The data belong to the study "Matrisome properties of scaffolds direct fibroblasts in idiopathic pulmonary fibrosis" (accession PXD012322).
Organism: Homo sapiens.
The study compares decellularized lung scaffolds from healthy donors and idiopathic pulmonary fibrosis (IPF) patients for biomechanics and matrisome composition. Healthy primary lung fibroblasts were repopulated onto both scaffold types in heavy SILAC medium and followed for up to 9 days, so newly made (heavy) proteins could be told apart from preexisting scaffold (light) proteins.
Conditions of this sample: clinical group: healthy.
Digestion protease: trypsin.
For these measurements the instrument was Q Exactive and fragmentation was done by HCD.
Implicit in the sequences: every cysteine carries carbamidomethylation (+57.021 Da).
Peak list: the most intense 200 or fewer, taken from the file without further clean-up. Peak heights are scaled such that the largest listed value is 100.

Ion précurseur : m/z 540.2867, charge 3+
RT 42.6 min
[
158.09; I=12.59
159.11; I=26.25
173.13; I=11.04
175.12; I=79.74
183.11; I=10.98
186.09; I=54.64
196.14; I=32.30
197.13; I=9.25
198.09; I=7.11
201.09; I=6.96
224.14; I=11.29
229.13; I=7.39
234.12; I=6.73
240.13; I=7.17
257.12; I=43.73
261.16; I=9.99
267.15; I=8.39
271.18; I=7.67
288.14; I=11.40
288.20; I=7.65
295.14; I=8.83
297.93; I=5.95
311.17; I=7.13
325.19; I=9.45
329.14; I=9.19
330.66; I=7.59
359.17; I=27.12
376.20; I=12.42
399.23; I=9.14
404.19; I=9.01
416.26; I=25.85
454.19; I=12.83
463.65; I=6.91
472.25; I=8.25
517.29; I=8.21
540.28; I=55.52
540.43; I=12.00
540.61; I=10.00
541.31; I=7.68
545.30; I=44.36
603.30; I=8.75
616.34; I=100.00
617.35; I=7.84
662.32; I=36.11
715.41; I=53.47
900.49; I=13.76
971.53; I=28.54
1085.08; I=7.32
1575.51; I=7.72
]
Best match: AGGAFLMAGQVAEQLR, 99%
Molecular formula: C70H115N21O21S
Calculated mass: 1617.8297 Da
Mass error: +5.3 ppm
Explained intensity: 65%
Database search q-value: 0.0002
Precursor neutral mass: 1617.838 Da
Residues whose order the peaks leave open: A1-G3, L6-M7, G9-Q10
Identified fragments:
175.12 y1
288.20 y2
416.26 y3
545.30 y4
616.34 y5
715.41 y6
900.49 y8
971.53 y9
186.09 b3
257.12 b4
404.19 b5
271.18 y2-17
399.23 y3-17
158.09 a3
229.13 a4
376.20 a5
540.28 parent^3
201.09 AE internal
261.16 FL internal
329.14 AEQ internal
540.61 parent^3 13C
617.35 y5 13C